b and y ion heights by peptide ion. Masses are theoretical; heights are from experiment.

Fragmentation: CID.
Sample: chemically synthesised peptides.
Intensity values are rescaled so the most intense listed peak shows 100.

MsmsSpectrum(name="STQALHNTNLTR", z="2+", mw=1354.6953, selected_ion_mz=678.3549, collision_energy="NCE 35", mass_to_charge=np.array([276.167, 317.146, 388.183, 389.251, 427.212, 428.225, 484.767, 501.267, 503.294, 520.286, 540.775, 584.315, 591.299, 604.341, 634.839, 638.326, 718.384, 752.369, 853.416, 855.443, 967.459, 968.527, 1039.564, 1080.543, 1167.623, 1181.591]), abundance=np.array([4, 6, 18, 7, 1, 11, 6, 8, 7, 13, 5, 11, 2, 22, 9, 24, 52, 9, 6, 100, 5, 32, 19, 7, 3, 3]), annotation=["y2", "b3", "b4", "y3", "b8^2", "y7^2", "y8^2", "b5", "y4", "y9^2", "b10^2", "y10^2", "b11^2", "y5", "y11^2", "b6", "y6", "b7", "b8", "y7", "b9", "y8", "y9", "b10", "y10", "b11"])

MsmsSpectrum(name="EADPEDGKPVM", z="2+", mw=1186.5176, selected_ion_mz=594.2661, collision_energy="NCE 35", mass_to_charge=np.array([201.087, 249.127, 266.152, 316.114, 346.180, 413.167, 421.680, 436.713, 470.206, 474.274, 494.226, 519.741, 529.745, 531.296, 542.209, 646.323, 657.236, 714.258, 775.365, 842.353, 872.418, 987.445, 1038.474]), abundance=np.array([3, 3, 1, 9, 25, 3, 2, 100, 5, 9, 27, 27, 5, 35, 10, 29, 5, 2, 5, 8, 48, 12, 8]), annotation=["b2", "y2", "y5^2", "b3", "y3", "b4", "b8^2", "y8^2", "b9^2", "y4", "y9^2", "b10^2", "y10^2", "y5", "b5", "y6", "b6", "b7", "y7", "b8", "y8", "y9", "b10"])

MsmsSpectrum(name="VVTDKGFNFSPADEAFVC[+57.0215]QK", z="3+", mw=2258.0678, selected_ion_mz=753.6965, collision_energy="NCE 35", mass_to_charge=np.array([275.171, 300.192, 415.219, 431.227, 435.202, 498.726, 504.761, 534.270, 543.314, 548.277, 582.771, 596.803, 600.335, 626.287, 632.322, 681.339, 689.836, 699.822, 747.404, 789.875, 830.377, 858.888, 861.446, 863.410, 881.419, 912.944, 922.935, 980.449, 992.959, 996.445, 1008.515, 1030.973, 1056.988, 1067.483, 1080.507, 1095.547, 1164.535, 1251.567, 1263.637]), abundance=np.array([3, 1, 2, 1, 76, 2, 4, 65, 2, 32, 100, 6, 2, 35, 15, 83, 20, 8, 5, 52, 5, 1, 9, 62, 19, 85, 5, 4, 8, 29, 32, 69, 24, 7, 3, 71, 63, 8, 3]), annotation=["y2", "b3", "b4", "b8^2", "y3", "y8^2", "b9^2", "y4", "b5", "b10^2", "y10^2", "b11^2", "b6", "y11^2", "b12^2", "y5", "b13^2", "y12^2", "b7", "b15^2", "y14^2", "y15^2", "b8", "b16^2", "y7", "b17^2", "y16^2", "y17^2", "b18^2", "y8", "b9", "y18^2", "b19^2", "y9", "y19^2", "b10", "y10", "y11", "b12"])

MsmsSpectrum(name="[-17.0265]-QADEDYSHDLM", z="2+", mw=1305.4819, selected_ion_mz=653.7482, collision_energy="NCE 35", mass_to_charge=np.array([298.103, 427.146, 505.200, 515.228, 522.681, 542.173, 562.714, 579.223, 598.232, 602.260, 705.236, 765.324, 792.268, 880.351, 929.327, 1044.354, 1157.438]), abundance=np.array([1, 2, 2, 2, 4, 7, 4, 17, 3, 8, 7, 4, 2, 4, 3, 22, 100]), annotation=["b3", "b4", "y8^2", "y4", "b9^2", "b5", "y9^2", "b10^2", "y10^2", "y5", "b6", "y6", "b7", "y7", "b8", "b9", "b10"])

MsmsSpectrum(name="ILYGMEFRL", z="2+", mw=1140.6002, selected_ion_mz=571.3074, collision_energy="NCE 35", mass_to_charge=np.array([227.175, 288.203, 390.239, 435.271, 447.260, 458.223, 505.760, 514.765, 564.314, 695.354, 707.343, 752.376, 915.439, 1010.513, 1028.523]), abundance=np.array([26, 2, 10, 12, 6, 60, 70, 18, 16, 10, 4, 32, 100, 6, 4]), annotation=["b2", "y2", "b3", "y3", "b4", "y7^2", "b8^2", "y8^2", "y4", "y5", "b6", "y6", "y7", "b8", "y8"])

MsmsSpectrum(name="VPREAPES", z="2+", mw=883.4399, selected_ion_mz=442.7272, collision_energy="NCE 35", mass_to_charge=np.array([325.685, 332.145, 353.230, 390.206, 393.193, 403.182, 482.272, 553.309, 650.362, 688.326, 779.405, 785.379]), abundance=np.array([13, 29, 1, 100, 11, 2, 2, 39, 2, 3, 25, 6]), annotation=["b6^2", "y3", "b3", "b7^2", "y7^2", "y4", "b4", "b5", "b6", "y6", "b7", "y7"])